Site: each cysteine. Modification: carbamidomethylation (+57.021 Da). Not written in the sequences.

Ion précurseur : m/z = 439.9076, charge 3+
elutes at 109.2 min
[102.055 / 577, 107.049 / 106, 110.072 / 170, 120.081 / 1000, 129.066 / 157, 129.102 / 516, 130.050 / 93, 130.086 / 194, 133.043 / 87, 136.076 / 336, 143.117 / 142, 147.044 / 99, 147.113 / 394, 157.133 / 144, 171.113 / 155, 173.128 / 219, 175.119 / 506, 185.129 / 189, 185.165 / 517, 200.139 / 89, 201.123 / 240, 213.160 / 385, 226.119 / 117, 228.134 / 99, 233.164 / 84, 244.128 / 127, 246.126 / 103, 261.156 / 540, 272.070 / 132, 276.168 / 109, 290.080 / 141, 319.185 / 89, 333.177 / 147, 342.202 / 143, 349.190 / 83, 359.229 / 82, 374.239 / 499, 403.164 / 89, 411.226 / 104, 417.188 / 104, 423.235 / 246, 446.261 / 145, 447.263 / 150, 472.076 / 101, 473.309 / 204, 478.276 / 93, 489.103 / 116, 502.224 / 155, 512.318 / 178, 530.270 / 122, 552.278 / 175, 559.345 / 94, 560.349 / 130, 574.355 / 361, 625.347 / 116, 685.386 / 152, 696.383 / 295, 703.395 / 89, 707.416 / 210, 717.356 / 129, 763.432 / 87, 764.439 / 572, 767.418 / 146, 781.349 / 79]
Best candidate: LVECLETVLNK (confidence 99%)
Modifications: only the fixed ones; Formula: C57H100N14O19S; Monoisotopic mass: 1316.7010 Da; Share of listed intensity explained: 37%; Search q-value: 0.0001; Protein: AP-2 complex subunit alpha-1 (Ap2a1, P17426); Position in protein: 280-290; Protein's organism: Mus musculus; Neutral mass: 1316.701 Da
Fragment ions: y1 at 147.113, y2 at 261.156, y3 at 374.239, y4 at 473.309, y5 at 574.355, y6 at 703.395, b2 at 213.160, b3 at 342.202, y1-H2O at 129.102, y1-NH3 at 130.086, y2-NH3 at 244.128, y6-H2O at 685.386, a2 at 185.165, int ECL at 403.164, immonium E at 102.055, immonium C(cam) at 133.043
Apparently also in the isolation window: LAAFGFVR [z=2] - y1 at 175.119, b2 at 185.129, y4 at 478.276, y5 at 625.347, y6 at 696.383, y7 at 767.418

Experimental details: The sample derives from Mus musculus. Recorded for this sample: material: whole brain lysate immunoprecipitate; treatment: anti-Gαo IP, GTPγS; dose: 100 µM nucleotide; extract: gel plug in-gel tryptic digest. The digestion used trypsin. Measured on Q Exactive Plus.